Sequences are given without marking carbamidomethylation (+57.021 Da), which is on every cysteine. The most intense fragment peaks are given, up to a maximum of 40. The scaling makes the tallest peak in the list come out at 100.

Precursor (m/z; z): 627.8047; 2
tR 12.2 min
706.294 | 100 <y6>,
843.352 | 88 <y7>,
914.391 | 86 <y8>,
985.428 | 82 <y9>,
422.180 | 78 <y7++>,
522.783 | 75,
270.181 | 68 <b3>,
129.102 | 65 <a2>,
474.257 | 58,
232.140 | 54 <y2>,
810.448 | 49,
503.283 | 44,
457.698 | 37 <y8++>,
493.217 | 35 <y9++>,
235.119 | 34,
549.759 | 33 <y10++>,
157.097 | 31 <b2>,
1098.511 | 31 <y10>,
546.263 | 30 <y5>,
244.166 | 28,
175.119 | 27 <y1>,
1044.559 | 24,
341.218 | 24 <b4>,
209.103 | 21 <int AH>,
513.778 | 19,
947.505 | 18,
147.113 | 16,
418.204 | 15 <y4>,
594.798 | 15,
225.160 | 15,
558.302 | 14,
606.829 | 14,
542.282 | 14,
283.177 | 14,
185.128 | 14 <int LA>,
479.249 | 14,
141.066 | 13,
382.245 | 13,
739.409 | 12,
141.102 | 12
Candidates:
* GVLAAHCQGEGR, 99%
Modifications: only the fixed ones; Elemental formula: C50H83N19O17S; Calculated mass: 1253.5935 Da; Mass error: +1.1 ppm; Intensity explained: 64%; Bonds covered: 9 of 11; Organism: Homo sapiens; Measured neutral mass: 1253.595 Da; Order taken from the database: G1-V2, G9-E10

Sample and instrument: The sample is from Homo sapiens. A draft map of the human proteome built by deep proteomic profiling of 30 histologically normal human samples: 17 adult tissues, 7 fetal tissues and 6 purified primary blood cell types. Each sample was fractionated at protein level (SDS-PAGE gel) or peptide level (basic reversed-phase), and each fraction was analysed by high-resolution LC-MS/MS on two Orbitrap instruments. Experimental condition: clinical group: histologically normal; time: adult; material: monocytes; extract: basic reversed-phase peptide fractionation; method: basic reversed-phase fractionation, LTQ Orbitrap Elite; fraction: 24. How were the ions fragmented? By HCD.